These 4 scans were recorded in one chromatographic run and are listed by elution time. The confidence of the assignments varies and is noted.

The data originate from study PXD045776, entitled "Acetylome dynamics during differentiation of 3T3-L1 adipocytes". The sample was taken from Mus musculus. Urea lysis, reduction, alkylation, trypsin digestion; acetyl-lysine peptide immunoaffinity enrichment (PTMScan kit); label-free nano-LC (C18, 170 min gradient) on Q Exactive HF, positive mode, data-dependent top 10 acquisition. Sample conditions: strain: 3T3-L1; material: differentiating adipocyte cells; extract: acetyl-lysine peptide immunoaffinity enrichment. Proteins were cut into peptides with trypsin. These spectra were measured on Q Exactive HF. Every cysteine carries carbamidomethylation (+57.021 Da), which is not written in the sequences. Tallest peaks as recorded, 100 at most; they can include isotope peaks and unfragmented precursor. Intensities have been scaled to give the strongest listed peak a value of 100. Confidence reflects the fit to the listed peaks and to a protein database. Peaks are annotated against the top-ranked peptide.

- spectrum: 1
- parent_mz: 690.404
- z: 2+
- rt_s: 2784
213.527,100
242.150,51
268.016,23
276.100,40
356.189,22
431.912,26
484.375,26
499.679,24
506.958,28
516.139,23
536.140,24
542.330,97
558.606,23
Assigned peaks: y5 at 542.330 | b2 +LQ at 242.150 | b3 +N at 356.189
Best candidate: LQNLQLQPGK[+42.0106]AK [probable, 85%]; LQNLQLQPGKAK[+42.0106] [unlikely, 5%]
Too few site-determining ions to place the modification firmly.
Elemental formula: C61H106N18O18; Intensity explained: 34%; Protein's organism: Mus musculus; Order taken from the database: L1-Q2, L4-Q7, P8-K12

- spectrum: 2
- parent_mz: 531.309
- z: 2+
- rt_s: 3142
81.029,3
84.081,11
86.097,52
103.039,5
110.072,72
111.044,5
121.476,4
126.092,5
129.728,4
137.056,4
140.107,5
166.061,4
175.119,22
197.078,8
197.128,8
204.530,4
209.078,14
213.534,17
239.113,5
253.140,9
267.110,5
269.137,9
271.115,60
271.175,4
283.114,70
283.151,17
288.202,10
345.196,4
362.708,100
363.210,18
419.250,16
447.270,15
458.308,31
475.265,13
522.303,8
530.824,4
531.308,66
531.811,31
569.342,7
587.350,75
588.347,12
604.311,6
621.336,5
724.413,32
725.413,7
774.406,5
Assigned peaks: y1 +R at 175.119 | y2 +I at 288.202 | y3 +K[+42.0106] at 458.308 | y4 +E at 587.350 | y5 +H at 724.413 | y5^2+ at 362.708 | y6^2+ +L at 419.250 | b4 at 475.265 | b5 +E at 604.311 | b6 +K[+42.0106] at 774.406 | y2-NH3 at 271.175 | y4-H2O at 569.342 | a2 at 197.128 | a4 at 447.270 | p-H2O^2+ at 522.303 | p^2+ at 531.308 | int. HE-CO at 239.113 | int. HE at 267.110 | L/I immonium at 86.097 | H immonium at 110.072 | K(ac)-NH3 immonium at 126.092 | y5^2+ M+1 at 363.210 | p^2+ M+1 at 531.811 | y5 M+1 at 725.413
Best candidate: [-17.0265]-QLLHEK[+42.0106]IR [confident, 99%]
Elemental formula: C48H80N14O13; Intensity explained: 69%; Protein's organism: Mus musculus; Order taken from the database: Q1-L2

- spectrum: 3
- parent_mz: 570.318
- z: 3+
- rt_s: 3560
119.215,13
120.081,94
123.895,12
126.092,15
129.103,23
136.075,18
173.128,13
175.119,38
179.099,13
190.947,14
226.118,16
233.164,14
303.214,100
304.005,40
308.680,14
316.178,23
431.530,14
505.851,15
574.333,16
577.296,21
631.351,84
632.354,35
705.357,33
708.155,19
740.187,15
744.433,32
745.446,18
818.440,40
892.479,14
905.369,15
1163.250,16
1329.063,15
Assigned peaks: y1 +R at 175.119 | y2 +K at 303.214 | y5 +GVD at 574.333 | y6 +G at 631.351 | y6^2+ at 316.178 | y7 +L at 744.433 | b4 at 577.296 | b5 +Q at 705.357 | b6 +I at 818.440 | b2-H2O at 226.118 | F immonium at 120.081 | K(ac)-NH3 immonium at 126.092 | Y immonium at 136.075 | y6 M+1 at 632.354
Best candidate: DKYK[+42.0106]QIFLGGVDKR [probable, 85%]; DK[+42.0106]YKQIFLGGVDKR [unlikely, 10%]; [+42.0106]-DKYKQIFLGGVDKR [unlikely, 5%]
Too few site-determining ions to place the modification firmly.
Elemental formula: C78H125N21O22; Intensity explained: 66%; Protein's organism: Mus musculus; Order taken from the database: D1-K4, G10-D12

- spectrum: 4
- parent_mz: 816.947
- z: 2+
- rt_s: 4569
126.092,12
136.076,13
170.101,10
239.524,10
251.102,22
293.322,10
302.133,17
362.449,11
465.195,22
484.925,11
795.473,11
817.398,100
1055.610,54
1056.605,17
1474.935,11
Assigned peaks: y9 at 1055.610 | b2 +YS at 251.102 | b4 +VD at 465.195 | int. SVD at 302.133 | K(ac)-NH3 immonium at 126.092 | Y immonium at 136.076 | y9 M+1 at 1056.605
Best candidate: YSVDIPLDK[+42.0106]TVVNK [possible, 55%]